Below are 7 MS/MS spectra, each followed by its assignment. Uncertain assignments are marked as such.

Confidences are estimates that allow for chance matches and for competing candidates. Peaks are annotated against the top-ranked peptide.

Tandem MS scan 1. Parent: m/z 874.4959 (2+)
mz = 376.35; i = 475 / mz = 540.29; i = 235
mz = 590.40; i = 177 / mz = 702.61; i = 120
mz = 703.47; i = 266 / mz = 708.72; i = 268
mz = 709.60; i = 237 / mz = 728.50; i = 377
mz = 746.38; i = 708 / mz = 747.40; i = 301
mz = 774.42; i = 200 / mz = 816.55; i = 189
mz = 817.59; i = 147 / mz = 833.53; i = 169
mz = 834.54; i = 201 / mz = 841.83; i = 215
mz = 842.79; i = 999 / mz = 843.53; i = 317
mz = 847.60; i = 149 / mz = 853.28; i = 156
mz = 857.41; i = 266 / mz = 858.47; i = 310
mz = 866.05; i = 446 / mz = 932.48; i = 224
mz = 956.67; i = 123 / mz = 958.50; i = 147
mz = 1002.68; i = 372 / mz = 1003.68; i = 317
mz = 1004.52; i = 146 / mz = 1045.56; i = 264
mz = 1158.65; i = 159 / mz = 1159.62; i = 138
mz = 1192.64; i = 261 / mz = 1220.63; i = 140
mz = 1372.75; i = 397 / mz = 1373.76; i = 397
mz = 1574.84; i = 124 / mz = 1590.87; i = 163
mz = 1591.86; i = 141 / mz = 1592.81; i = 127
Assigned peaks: y1 (376.35), y3 (590.40), y11++ (702.61), y4 (703.47), b5-H2O (728.50), b5 (746.38), b5 13C (747.40), y5 (816.55), b6 (833.53), b7 (932.48), y7 (1002.68), b8 (1045.56), b9 (1158.65), b9 13C (1159.62), b11 (1372.75), b11 13C (1373.76)
Proposed peptides:
* [+229.1629]-DSAQN[+0.9840]SVIIVDK[+229.1629], 0.95
Elemental formula: C70[13C]8H132N16[15N]2O26 | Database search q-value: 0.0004 | Species: Homo sapiens

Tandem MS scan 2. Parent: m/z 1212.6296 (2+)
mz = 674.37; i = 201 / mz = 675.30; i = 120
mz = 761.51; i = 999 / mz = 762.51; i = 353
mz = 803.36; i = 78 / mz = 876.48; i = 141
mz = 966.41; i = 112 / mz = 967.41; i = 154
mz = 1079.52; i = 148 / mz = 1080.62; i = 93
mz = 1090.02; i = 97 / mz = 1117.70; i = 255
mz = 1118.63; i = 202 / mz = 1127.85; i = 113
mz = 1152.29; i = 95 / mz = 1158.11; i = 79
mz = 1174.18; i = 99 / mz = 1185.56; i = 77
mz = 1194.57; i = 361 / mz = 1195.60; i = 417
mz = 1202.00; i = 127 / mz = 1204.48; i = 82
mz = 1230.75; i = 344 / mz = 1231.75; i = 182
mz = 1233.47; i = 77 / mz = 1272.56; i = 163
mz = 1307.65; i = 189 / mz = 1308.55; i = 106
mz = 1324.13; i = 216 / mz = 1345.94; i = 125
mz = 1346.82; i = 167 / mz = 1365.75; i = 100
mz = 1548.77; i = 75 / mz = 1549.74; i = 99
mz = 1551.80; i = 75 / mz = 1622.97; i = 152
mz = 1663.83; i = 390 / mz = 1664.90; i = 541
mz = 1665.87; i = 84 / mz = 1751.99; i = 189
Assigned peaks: b4 (674.37), y7 (761.51), y7 13C (762.51), b5 (803.36), y8 (876.48), b6 (966.41), b7 (1079.52), b7 13C (1080.62), y11 (1117.70), y11 13C (1118.63), b8 (1194.57), parent-NH3++ (1204.48), y12 (1230.75), y12 13C (1231.75), b9 (1307.65), b9 13C (1308.55), y13 (1345.94), b12 (1548.77), b13 (1663.83)
Proposed peptides:
* [+229.1629]-EEADEYIDIGALN[+0.9840]GIFVLGR, 0.90
Elemental formula: C106[13C]4H171N24[15N]O36 | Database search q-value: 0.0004 | Species: Homo sapiens

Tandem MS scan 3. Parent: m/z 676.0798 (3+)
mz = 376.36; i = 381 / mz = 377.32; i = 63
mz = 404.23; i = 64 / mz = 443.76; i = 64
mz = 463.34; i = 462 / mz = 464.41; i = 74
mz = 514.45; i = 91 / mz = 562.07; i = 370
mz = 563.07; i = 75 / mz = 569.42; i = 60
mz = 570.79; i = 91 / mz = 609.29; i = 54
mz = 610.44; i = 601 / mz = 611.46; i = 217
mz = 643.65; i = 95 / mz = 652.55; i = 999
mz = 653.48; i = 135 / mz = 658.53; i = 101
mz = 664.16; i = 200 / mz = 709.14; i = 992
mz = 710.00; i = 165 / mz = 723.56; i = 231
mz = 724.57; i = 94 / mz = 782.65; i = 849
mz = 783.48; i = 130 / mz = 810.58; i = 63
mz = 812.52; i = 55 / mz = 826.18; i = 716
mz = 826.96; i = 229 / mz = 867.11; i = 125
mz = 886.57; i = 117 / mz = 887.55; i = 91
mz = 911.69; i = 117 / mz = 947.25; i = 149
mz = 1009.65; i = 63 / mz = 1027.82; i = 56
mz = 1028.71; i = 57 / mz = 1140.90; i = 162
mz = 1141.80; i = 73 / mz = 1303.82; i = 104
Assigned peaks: y1 (376.36), y1 13C (377.32), y5++ (443.76), y2 (463.34), y2 13C (464.41), b7++ (514.45), b8-H2O++ (562.07), b3 (569.42), b8++ (570.79), y3 (610.44), y3 13C (611.46), b9-H2O++ (643.65), b9++ (652.55), y9-H2O++ (664.16), b10++ (709.14), y4 (723.56), y4 13C (724.57), b11++ (782.65), b12++ (826.18), y5 (886.57), b7-H2O (1009.65), b7 (1027.82), b8 (1140.90), b8 13C (1141.80), b9 (1303.82)
Proposed peptides:
* [+229.1629]-LIILEN[+0.9840]TIYLFSK[+229.1629], 0.80
* something else, 0.20

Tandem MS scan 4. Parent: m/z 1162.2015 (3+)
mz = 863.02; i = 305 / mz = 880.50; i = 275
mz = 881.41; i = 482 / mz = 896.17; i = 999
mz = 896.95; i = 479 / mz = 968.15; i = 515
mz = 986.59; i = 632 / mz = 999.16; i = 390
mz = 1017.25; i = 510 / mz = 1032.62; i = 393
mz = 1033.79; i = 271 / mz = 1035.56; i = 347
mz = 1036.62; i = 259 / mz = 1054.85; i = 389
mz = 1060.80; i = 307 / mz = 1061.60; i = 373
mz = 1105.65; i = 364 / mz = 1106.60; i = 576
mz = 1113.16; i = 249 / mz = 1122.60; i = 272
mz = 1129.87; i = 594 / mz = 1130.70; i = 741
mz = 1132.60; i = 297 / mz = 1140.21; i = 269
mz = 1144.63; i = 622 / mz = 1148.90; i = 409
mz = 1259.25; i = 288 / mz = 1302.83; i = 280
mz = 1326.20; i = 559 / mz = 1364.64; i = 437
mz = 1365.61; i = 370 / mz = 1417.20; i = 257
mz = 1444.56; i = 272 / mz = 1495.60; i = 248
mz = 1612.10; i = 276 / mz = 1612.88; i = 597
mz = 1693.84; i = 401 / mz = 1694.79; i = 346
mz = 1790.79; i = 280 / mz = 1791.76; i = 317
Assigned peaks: y9 (881.41), b15++ or y17++ (896.17), y10 (968.15), b8 (1035.56), b8 13C (1036.62), y20++ (1060.80), y11 (1105.65), b11 (1364.64), b11 13C (1365.61), y27-H2O++ (1417.20), b25-H2O++ (1444.56), b29++ (1612.10), y16 or b14 (1693.84), y17 or b15 (1790.79)
Proposed peptides:
* [+229.1629]-NTTSSESVLTDLSEPEVC[+57.0215]SIHSESSGGSDSR as its M+1 isotope, 0.85
* something else, 0.15
Elemental formula: C136[13C]4H228N39[15N]O61S | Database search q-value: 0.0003 | Species: Homo sapiens

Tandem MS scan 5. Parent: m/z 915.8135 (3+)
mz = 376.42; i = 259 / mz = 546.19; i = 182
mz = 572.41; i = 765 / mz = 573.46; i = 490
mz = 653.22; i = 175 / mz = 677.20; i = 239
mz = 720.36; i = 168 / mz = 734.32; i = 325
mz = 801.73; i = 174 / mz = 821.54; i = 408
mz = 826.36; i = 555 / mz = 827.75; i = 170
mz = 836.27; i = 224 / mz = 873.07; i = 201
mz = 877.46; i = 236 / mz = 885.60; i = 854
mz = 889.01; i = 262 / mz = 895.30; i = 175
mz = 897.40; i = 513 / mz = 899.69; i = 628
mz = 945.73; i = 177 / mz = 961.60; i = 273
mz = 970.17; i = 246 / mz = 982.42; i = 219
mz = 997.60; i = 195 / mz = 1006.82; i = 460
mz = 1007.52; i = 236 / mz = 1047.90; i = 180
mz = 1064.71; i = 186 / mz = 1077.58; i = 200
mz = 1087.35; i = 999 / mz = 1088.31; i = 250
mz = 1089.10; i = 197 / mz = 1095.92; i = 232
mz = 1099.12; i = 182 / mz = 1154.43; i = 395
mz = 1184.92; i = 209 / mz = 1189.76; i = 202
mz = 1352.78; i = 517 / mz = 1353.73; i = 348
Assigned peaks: y1 (376.42), y3 or b3 (572.41), y10++ (653.22), b10++ (720.36), b6 (961.60), y8 (1077.58), y17++ or b17++ (1087.35), b19++ (1184.92), b8 (1189.76), b9 (1352.78), b9 13C (1353.73)
Proposed peptides:
* [+229.1629]-TIQELFEVYSPMDDAGFPVK[+229.1629] as its M+1 isotope, 0.90
Elemental formula: C121[13C]8H196N24[15N]2O37S | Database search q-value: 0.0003 | Species: Homo sapiens

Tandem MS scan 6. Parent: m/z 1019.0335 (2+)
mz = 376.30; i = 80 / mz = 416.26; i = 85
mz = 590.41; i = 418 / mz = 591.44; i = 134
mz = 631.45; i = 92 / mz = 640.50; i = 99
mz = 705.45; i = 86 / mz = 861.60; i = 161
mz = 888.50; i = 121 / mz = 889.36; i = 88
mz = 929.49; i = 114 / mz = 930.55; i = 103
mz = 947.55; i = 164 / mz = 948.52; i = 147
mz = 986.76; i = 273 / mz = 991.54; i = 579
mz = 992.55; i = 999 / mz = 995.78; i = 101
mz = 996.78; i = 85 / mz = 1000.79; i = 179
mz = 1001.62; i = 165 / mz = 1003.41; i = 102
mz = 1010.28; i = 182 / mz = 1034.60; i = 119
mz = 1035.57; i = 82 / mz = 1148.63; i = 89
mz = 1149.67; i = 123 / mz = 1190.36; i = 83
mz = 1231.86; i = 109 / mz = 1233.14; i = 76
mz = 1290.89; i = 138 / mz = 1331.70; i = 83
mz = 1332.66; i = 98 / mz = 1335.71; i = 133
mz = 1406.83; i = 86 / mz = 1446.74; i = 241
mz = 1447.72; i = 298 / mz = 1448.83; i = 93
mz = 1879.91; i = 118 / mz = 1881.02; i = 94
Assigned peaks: y1 (376.30), b2 (416.26), y3 (590.41), y3 13C (591.44), b4 (631.45), y4 (705.45), b7 (888.50), b7 13C (889.36), y6-H2O (929.49), y6 (947.55), y7 (1034.60), y7 13C (1035.57), y8 (1148.63), b11 (1331.70), b12 (1446.74)
Proposed peptides:
* [+229.1629]-GEQSAGENSLEDLTK[+229.1629] as its M+1 isotope, 0.75
* [+229.1629]-GEQSAGEN[+0.9840]SLEDLTK[+229.1629], 0.25
The extra dalton could be deamidation or an isotope peak.
Species: Homo sapiens

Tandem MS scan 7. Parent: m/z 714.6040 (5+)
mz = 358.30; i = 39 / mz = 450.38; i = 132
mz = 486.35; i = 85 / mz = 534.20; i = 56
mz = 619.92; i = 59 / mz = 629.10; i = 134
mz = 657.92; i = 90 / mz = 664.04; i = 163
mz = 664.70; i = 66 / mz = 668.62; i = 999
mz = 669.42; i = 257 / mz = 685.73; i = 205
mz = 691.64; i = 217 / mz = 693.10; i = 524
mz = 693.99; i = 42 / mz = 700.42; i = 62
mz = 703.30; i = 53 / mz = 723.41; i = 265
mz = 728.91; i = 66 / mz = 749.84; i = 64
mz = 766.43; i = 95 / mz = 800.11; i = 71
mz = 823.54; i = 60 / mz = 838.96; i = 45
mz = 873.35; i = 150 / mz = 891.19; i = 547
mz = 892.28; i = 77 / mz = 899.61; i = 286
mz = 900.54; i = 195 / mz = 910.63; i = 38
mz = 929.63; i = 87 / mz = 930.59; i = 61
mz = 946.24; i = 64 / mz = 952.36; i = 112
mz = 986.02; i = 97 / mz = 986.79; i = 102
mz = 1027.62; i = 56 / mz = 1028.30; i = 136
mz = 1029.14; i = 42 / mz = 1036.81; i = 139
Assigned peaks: y6++ (450.38), y7++ (629.10), y8++ (693.10), y10++ (800.11), b12++ (823.54), b13++ (873.35), b19+++ (891.19), y6 (899.61), y6 13C (900.54), b14++ (929.63), b21+++ (952.36), b15++ (986.02), b16++ (1036.81)
Proposed peptides:
* [+229.1629]-EC[+57.0215]AN[+0.9840]GYLELLDHVLLTLQK[+229.1629]PSPELK[+229.1629], 0.75
* something else, 0.25

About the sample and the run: Sample organism: Homo sapiens. On-bead tryptic digestion of proximity-labeled proteins, TMT 11-plex labeling, high-pH reversed-phase fractionation into eight fractions; nanoLC C18 50 cm, Orbitrap Fusion with multinotch SPS-MS3 quantitation. Proteins were digested with trypsin. Instrument: Orbitrap Fusion; fragmentation: CID. Fragments were measured at unit resolution, so match them within 0.5 m/z.